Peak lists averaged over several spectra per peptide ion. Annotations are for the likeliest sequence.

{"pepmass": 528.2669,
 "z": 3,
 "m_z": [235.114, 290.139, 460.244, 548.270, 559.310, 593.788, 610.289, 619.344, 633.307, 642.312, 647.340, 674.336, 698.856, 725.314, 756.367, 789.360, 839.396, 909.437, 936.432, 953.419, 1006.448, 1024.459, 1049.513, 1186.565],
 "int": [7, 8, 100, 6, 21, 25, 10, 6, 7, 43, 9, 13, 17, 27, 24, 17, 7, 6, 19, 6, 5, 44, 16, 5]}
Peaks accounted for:
- y2, 290.139
- y4, 460.244
- y5, 559.310
- y6, 674.336
- y7, 789.360
- y8, 936.432
- y9, 1049.513
- y10, 1186.565
- y10++, 593.788
- y11++, 642.312
- y12++, 698.856
- y13++, 756.367
- b6, 647.340
- b8, 909.437
- b9, 1024.459
- y11-H2O++, 633.307
- b9-H2O, 1006.448
- a6, 619.344
- int(PH), 235.114
- int(PHLFD), 610.289
- int(PHLFDD), 725.314
Assignment: ADLPHLFDDVGIDR
Conf.: 99%
Other contenders: none in contention
Mods: none
Chemical formula: C70H107N19O23
Theoretical neutral mass: 1581.7787 Da
Order not shown by the fragments: G11-I12, D13-R14

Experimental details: Biological source: Zea mays. Tandem mass spectra were obtained by CID.